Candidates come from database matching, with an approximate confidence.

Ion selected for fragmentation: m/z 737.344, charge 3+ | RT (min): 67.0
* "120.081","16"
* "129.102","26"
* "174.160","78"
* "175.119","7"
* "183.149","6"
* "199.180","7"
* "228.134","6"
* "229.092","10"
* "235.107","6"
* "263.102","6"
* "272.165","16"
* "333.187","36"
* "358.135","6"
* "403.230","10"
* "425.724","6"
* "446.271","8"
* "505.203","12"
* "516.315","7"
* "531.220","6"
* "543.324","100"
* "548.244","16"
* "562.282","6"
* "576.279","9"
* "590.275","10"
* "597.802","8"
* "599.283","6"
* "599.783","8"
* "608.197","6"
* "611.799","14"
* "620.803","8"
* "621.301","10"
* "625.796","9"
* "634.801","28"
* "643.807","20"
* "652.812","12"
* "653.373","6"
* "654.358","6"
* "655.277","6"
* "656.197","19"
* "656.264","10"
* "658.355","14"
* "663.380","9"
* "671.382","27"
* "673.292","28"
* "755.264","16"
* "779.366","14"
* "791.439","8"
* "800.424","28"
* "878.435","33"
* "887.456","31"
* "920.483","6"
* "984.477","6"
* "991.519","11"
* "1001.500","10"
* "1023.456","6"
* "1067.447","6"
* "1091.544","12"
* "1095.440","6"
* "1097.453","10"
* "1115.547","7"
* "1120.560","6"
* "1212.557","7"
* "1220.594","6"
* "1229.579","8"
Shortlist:
- FDGNAC[+47.9847]VLLNNNSEQPIGTR (confidence 45%)
- FDGNAC[+47.9847]VILNNNSEQPIGTR (confidence 45%)
The I/L forms fit the peaks equally well.
Neutral mass: 2209.010 Da
Ion assignments for the first candidate: 120.081 imm(F), 175.119 y1, 228.134 internal-LN, 229.092 internal-NN, 235.107 a2, 263.102 b2, 272.165 y5^2, 333.187 y3, 358.135 internal-DGNA, 446.271 y4, 505.203 b5, 543.324 y5, 653.373 y6-18, 654.358 y6-17, 656.197 b6, 671.382 y6, 755.264 b7, 800.424 y7, 887.456 y8, 984.477 y9-17, 1001.500 y9, 1023.456 y19-17^2, 1115.547 y10, 1212.557 y11-17, 1229.579 y11

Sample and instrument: Digestion of the proteins employed trypsin. Mass spectrometer used: Q Exactive HF.